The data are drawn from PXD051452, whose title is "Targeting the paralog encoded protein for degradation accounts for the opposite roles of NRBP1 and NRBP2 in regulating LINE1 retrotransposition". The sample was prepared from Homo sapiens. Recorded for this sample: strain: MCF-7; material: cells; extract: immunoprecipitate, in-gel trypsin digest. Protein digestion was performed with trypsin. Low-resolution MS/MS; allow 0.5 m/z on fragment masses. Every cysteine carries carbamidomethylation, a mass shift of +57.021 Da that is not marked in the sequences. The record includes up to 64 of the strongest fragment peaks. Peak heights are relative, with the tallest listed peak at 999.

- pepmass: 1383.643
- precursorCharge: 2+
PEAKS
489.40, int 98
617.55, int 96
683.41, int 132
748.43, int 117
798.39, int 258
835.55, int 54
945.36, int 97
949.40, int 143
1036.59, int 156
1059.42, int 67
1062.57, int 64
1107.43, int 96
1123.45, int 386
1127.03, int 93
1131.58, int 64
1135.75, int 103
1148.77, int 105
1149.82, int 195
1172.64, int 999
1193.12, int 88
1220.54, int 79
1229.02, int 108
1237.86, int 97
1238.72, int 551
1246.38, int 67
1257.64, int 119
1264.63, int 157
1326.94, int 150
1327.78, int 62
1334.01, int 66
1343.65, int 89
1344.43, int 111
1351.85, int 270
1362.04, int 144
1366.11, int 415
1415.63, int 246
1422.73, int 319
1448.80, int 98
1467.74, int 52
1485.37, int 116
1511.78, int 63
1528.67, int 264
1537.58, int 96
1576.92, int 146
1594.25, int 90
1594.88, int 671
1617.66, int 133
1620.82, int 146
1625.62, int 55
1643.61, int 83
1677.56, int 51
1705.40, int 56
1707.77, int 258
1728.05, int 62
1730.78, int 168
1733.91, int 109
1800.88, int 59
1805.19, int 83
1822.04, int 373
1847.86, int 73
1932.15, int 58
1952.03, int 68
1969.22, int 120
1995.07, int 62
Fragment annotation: y4 at 489.40; y5 +Q at 617.55; y6 +M at 748.43; y7 +S at 835.55; y8 +N at 949.40; y9 +S at 1036.59; y10 +S at 1123.45; y11 +D at 1238.72; y12 +L at 1351.85; y13 +A at 1422.73; y14 +D at 1537.58; y15 +G at 1594.88; y16 +L at 1707.77; y17 +N at 1822.04; y18 +F at 1969.22; y20++ +ED at 1107.43; y21++ +G at 1135.75; y22++ +D at 1193.12; y23++ +E at 1257.64; b6 at 683.41; b7 +D at 798.39; b8 +F at 945.36; b9 +N at 1059.42; b10 +L at 1172.64; b12 +GD at 1344.43; b13 +A at 1415.63; b14 +L at 1528.67; b15 +D at 1643.61; b16 +S at 1730.78; b18 +SN at 1932.15; y11-H2O at 1220.54; y15-H2O at 1576.92; y18-NH3 at 1952.03; b14-NH3 at 1511.78; b15-H2O at 1625.62; b17-NH3 at 1800.88
Putative peptide: (+26)-LLEDGEDFNLGDALDSSNSMQTIQK 85%
Modified residues: an acetaldehyde adduct on the N-terminus | Theoretical neutral mass: 2765.2702 Da | Matched intensity: 70% | Protein's organism: Homo sapiens | Order taken from the database: L1-L2, T22-K25